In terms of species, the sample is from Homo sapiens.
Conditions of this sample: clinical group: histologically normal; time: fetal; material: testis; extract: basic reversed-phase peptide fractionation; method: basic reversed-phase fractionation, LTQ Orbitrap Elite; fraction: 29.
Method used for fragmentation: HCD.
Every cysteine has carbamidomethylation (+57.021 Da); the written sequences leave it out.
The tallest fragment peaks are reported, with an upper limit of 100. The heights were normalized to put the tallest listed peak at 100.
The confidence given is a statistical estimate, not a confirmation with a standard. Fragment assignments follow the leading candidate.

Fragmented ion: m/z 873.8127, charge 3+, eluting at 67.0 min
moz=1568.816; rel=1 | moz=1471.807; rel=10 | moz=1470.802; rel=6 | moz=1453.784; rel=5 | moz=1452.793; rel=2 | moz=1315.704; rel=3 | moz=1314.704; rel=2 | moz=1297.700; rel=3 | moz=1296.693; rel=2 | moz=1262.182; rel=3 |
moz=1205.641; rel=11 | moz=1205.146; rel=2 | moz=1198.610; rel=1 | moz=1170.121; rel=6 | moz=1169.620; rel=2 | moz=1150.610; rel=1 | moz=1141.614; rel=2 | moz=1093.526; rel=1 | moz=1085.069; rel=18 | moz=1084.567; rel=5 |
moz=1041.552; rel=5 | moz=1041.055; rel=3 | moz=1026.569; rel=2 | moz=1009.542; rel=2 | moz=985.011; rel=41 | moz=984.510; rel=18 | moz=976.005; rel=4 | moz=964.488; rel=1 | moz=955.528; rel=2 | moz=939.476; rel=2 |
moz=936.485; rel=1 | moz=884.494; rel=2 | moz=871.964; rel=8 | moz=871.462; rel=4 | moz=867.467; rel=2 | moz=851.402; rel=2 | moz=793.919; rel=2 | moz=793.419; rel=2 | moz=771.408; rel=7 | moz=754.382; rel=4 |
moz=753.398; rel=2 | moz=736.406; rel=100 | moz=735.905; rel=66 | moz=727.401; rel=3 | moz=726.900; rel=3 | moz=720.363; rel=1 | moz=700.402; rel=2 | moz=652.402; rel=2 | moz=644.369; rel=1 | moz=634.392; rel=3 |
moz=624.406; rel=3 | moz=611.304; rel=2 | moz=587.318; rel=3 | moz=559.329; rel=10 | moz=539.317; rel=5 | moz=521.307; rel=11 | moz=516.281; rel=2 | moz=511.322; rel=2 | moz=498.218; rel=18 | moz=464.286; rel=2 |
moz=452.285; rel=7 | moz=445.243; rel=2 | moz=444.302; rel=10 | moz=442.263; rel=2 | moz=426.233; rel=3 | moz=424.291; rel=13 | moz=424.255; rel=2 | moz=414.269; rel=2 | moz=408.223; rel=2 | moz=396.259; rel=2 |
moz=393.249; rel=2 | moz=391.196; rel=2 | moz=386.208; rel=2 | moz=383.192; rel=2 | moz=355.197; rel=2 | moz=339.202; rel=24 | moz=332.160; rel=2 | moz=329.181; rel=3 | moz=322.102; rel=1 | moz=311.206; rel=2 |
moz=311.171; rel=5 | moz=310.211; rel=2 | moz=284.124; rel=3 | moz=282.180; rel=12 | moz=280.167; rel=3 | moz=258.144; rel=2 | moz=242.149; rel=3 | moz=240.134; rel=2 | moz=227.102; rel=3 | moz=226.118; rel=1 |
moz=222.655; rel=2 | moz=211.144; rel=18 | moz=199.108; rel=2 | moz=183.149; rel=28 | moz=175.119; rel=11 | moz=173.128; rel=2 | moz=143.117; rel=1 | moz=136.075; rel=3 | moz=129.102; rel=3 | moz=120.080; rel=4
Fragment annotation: 120.080 (imm F) | 175.119 (y1) | 183.149 (a2) | 199.108 (internal PE-CO) | 211.144 (b2) | 222.655 (y3(2+)) | 227.102 (internal PE) | 240.134 (internal GIS-H2O) | 242.149 (internal LAG) | 258.144 (internal GIS) | 280.167 (y4(2+)) | 282.180 (b3) | 284.124 (internal PEG) | 311.206 (a4) | 329.181 (internal AGIS) | 332.160 (internal PSF) | 339.202 (b4) | 383.192 (internal PEGV) | 386.208 (y6(2+)) | 424.291 (a5) | 444.302 (y3) | 445.243 (internal PSFL) | 452.285 (b5) | 498.218 (internal PEGVD) | 511.322 (a6) | 516.281 (internal PSFLA) | 521.307 (b6-H2O) | 539.317 (b6) | 559.329 (y4) | 587.318 (internal PSFLAA) | 624.406 (a7) | 634.392 (b7-H2O) | 652.402 (b7) | 726.900 (y13-H2O(2+)) | 727.401 (y13-H2O(2+) isotope) | 735.905 (y13(2+)) | 736.406 (y13(2+) isotope) | 753.398 (y6-H2O) | 754.382 (y6-NH3) | 771.408 (y6) | 793.419 (y14(2+)) | 793.919 (y14(2+) isotope) | 867.467 (y7-NH3) | 871.462 (y16(2+)) | 871.964 (y16(2+) isotope) | 884.494 (y7) | 955.528 (y8) | 976.005 (y18-NH3(2+)) | 984.510 (y18(2+)) | 1009.542 (y9-NH3) | 1026.569 (y9) | 1041.055 (y19(2+)) | 1041.552 (y19(2+) isotope) | 1084.567 (y20(2+)) | 1169.620 (y22(2+)) | 1205.146 (y23(2+)) | 1452.793 (y13-H2O) | 1453.784 (y13-NH3) | 1470.802 (y13) | 1471.807 (y13 isotope) | 1568.816 (y14-NH3)
Leading candidate: PLAGISLPEGVDPSFLAALPDDIRR
Probability correct: 99%
PTMs: none | Elemental formula: C118H191N31O36 | Monoisotopic mass: 2618.4068 Da | Protein match: E3 ubiquitin-protein ligase HUWE1 (HUWE1, Q7Z6Z7) | Location: 2958-2982 | Neutral mass: 2618.416 Da | Order taken from the database: P1-L2, P8-E9, G10-V11, P13-L16, P20-D21, I23-R24